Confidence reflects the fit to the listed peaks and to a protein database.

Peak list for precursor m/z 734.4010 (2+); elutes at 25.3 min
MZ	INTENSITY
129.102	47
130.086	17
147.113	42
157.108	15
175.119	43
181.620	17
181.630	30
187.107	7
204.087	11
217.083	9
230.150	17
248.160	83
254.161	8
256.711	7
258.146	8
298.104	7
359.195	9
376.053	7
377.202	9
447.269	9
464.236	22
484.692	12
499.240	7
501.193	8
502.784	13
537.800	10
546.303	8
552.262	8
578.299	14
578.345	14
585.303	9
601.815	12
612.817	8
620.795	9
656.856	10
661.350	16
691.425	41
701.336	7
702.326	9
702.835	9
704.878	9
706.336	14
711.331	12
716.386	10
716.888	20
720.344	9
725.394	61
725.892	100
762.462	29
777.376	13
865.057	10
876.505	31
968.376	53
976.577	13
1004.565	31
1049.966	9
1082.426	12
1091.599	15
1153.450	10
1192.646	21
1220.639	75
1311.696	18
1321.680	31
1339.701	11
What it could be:
1. RPPNLIANQSETK: 99%
Mods: none
Formula: C62H106N20O21
Calculated monoisotopic mass: 1466.7841 Da
Error: +2.3 ppm
Share of listed intensity explained: 64%
Backbone bonds with an ion: 10 of 12
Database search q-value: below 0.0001
Precursor neutral mass: 1466.787 Da
Order not shown by the fragments: P3-L5
Peak labels: y1-H2O (129.10) | y1-NH3 (130.09) | y1 (147.11) | internal SE (217.08) | y2-H2O (230.15) | y2 (248.16) | b2 (254.16) | y3-H2O (359.20) | y3 (377.20) | y4 (464.24) | b9²⁺ (502.78) | b10²⁺ (546.30) | b5 (578.35) | b11-H2O²⁺ (601.82) | b12²⁺ (661.35) | b6 (691.43) | y6 (706.34) | parent-H2O²⁺ (725.39) | parent-NH3²⁺ (725.89) | b7 (762.46) | y7 (777.38) | b8 (876.51) | b9 (1004.57) | b10 (1091.60) | a11 (1192.65) | b11 (1220.64) | y12 (1311.70) | b12 (1321.68)
Likely also present: EADANPSC[Carbamidomethyl]ASMC[Carbamidomethyl]R (2+), giving y1 (175.12) | b5 (501.19) | y8 (968.38) | y9 (1082.43) | y10 (1153.45)

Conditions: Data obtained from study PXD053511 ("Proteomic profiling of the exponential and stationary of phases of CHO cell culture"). Species of origin: Cricetulus griseus. Sample details: strain: CHO-K1GS (non-antibody producing); material: cell pellet; medium: CD FortiCHO with 4 mM L-glutamine; treatment: cycloheximide before harvest; dose: 100 µg/ml for 5 min; time: 96 h (exponential phase). Protease used: trypsin. The fragmentation method was HCD, and the measurements were made on Orbitrap Eclipse.